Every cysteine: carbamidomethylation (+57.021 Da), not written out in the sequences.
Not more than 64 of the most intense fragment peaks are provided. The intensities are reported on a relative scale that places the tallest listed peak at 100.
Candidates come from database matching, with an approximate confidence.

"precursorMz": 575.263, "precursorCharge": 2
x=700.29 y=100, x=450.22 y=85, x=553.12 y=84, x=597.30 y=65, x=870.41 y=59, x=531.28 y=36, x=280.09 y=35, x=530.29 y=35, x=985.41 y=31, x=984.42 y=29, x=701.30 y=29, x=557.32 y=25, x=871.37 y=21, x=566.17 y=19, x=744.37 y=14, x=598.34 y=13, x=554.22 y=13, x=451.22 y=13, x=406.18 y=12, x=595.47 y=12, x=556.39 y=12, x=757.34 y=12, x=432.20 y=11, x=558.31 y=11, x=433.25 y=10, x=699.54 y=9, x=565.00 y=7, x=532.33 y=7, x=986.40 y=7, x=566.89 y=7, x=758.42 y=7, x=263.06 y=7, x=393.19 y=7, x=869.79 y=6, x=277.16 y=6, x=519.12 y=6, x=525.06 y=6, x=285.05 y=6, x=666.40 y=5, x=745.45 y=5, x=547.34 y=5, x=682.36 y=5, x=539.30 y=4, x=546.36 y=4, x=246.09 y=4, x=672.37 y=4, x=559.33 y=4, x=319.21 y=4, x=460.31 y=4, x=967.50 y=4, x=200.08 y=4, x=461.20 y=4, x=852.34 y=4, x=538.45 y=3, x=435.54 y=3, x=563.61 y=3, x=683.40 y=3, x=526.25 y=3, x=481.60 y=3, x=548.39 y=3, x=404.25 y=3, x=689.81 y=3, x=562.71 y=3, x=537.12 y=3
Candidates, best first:
1) FEEFFGLNF (confident)
Intensity explained: 72%; Backbone bonds with an ion: 7 of 8; Neutral mass: 1148.511 Da
Explained peaks: [(263.06, "y2-NH3"), (277.16, "b2"), (280.09, "y2"), (393.19, "y3"), (406.18, "b3"), (432.20, "y4-H2O"), (450.22, "y4"), (451.22, "y4 iso1"), (553.12, "b4"), (554.22, "b4 iso1"), (566.17, "parent-H2O(2+)"), (597.30, "y5"), (598.34, "y5 iso1"), (682.36, "b5-H2O"), (700.29, "b5"), (701.30, "b5 iso1"), (744.37, "y6"), (745.45, "y6 iso1"), (757.34, "b6"), (758.42, "b6 iso1"), (852.34, "b7-H2O"), (870.41, "b7"), (871.37, "b7 iso1"), (967.50, "b8-NH3"), (984.42, "b8"), (985.41, "y8-NH3"), (986.40, "y8-NH3 iso1")]

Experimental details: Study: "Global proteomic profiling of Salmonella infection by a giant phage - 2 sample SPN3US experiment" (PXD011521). Peptides were generated by digestion with trypsin. Instrument of acquisition: LTQ Orbitrap Velos. Low-resolution MS/MS; allow 0.5 m/z on fragment masses.